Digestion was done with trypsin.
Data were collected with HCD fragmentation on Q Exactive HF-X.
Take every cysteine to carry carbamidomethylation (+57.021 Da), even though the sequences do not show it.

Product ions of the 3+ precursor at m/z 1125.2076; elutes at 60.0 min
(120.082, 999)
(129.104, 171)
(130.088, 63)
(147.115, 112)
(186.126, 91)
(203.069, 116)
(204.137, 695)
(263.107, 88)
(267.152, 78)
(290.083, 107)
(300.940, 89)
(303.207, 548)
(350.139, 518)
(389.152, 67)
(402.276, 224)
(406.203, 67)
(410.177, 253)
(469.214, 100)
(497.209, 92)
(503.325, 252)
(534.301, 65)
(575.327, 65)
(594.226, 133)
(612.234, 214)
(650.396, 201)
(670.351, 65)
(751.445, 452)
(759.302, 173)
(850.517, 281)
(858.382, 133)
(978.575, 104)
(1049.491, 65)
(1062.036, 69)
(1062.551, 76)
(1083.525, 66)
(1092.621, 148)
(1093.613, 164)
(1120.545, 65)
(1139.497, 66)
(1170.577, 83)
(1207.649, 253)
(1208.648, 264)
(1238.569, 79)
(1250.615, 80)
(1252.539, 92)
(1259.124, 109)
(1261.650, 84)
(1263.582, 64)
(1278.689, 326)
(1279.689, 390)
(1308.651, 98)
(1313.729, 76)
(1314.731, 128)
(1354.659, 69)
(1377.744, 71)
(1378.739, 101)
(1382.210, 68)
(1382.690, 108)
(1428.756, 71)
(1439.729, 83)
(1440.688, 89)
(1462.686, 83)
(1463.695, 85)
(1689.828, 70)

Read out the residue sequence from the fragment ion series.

Taking the precursor at m/z 1125.2076 with its charge of 3+, we get a neutral mass of 3372.601 Da.

y ladder, read from the C-terminal end, beginning with water plus a proton (19.018):
y1 147.115: +128.097 = K
y2 204.137: +57.022 = G
y3 303.207: +99.070 = V
y4 402.276: +99.069 = V
y5 503.325: +101.049 = T
y6 650.396: +147.071 = F
y7 751.445: +101.049 = T
y8 850.517: +99.072 = V
y9 978.575: +128.058 = Q
y10 1092.621: +114.046 = N
y11 1207.649: +115.028 = D
y12 1278.689: +71.040 = A
y13 1377.744: +99.055 = V
Last y ion to MH+: 1995.86 = an unassigned stretch

b ladder, starting at 1.007 for a proton, read from the N-terminus:
b2 203.069: +202.062 = possibly A + M, or D + S
b3 350.139: +147.070 = F
b4 497.209: +147.070 = F
b5 612.234: +115.025 = D
b6 759.302: +147.068 = F
b7 858.382: +99.080 = V
b ion 1252.539: +394.157 = an unassigned stretch
b ion 1462.686: +210.147 = possibly L/I + P

The complement of y 1377.744 lies 534.19 from b 1462.686: an unassigned stretch

These singly charged ions give only part of the sequence: [202.062 Da]FFDFV[394.157 Da][210.147 Da][534.19 Da]VADNQVTFTVVGK.

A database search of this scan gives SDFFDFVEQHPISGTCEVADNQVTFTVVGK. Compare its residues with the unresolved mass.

202.062 Da is SD, whose residues add up to 202.059.
394.157 Da is EQH, whose residues add up to 394.160.
210.147 Da is PI, whose residues add up to 210.137.
534.19 Da is SGTC[+57.0215]E, whose residues add up to 534.174.
Peptide mass: 3372.561 Da (calculated).

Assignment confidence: firm
Ions assigned:
imm. F 120.082
y1-H2O 129.104
y1-NH3 130.088
y1 147.115
y2-H2O 186.126
b2 203.069
y2 204.137
int(DF) 263.107
int(CE) 290.083
y3 303.207
b3 350.139
int(CEV) 389.152
y4 402.276
int(DFF) 410.177
a4 469.214
b4 497.209
y5 503.325
b5-H2O 594.226
b5 612.234
y6 650.396
y7 751.445
b6 759.302
y8 850.517
b7 858.382
y9 978.575
y10 1092.621
y11 1207.649
y11 iso1 1208.648
b10 1252.539
y12-NH3 1261.650
y12 1278.689
y12 iso1 1279.689
y13 1377.744
y13 iso1 1378.739
b12 1462.686
b12 iso1 1463.695